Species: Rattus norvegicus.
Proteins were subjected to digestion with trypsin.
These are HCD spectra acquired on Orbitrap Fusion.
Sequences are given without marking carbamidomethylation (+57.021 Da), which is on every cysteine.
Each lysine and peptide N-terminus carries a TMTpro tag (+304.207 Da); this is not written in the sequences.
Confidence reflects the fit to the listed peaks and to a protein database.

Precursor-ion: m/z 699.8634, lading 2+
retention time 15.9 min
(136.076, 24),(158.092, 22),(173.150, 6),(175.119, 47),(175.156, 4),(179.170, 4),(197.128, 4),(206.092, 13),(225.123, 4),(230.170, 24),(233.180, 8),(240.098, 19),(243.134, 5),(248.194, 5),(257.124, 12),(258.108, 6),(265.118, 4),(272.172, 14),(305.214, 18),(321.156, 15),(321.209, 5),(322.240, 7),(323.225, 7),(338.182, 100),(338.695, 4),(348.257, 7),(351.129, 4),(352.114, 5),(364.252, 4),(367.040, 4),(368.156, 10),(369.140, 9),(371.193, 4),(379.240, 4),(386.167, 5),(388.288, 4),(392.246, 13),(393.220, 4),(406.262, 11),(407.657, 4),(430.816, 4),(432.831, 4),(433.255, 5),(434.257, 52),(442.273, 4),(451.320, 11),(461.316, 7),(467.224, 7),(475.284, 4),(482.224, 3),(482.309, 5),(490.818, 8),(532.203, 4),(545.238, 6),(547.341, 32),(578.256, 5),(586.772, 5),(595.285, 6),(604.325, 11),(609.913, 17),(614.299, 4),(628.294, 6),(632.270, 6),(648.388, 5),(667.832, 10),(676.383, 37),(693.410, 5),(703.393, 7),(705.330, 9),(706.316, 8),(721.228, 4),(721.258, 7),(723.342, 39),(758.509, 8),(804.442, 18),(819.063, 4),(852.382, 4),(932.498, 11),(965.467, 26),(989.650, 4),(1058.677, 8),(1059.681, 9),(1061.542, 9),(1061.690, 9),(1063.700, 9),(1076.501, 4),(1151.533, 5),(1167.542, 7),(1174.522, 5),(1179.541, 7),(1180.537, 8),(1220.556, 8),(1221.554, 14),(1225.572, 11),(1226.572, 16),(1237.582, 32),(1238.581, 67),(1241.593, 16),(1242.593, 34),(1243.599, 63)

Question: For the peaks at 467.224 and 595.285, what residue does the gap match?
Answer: A gap of 128.061 fits glutamine (Q), residue mass 128.059.

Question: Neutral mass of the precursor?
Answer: Neutral mass: 1397.712 Da; formula: (m/z − 1.00728) × 2.

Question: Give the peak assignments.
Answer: {"175.119": "y1", "338.182": "y2", "467.224": "y3", "595.285": "y4", "723.342": "y5", "852.382": "y6", "965.467": "y7", "434.257": "b1", "547.341": "b2", "676.383": "b3", "804.442": "b4", "932.498": "b5", "1061.542": "b6", "158.092": "y1-NH3", "321.156": "y2-NH3", "578.256": "y4-NH3", "705.330": "y5-H2O", "706.316": "y5-NH3", "406.262": "a1", "648.388": "a3", "368.156": "int(EQQ-H2O)", "371.193": "int(LEQ)", "386.167": "int(EQQ)", "136.076": "imm. Y", "305.214": "cleaved tag"}

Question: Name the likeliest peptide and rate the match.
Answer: ELEQQEYR, 0.99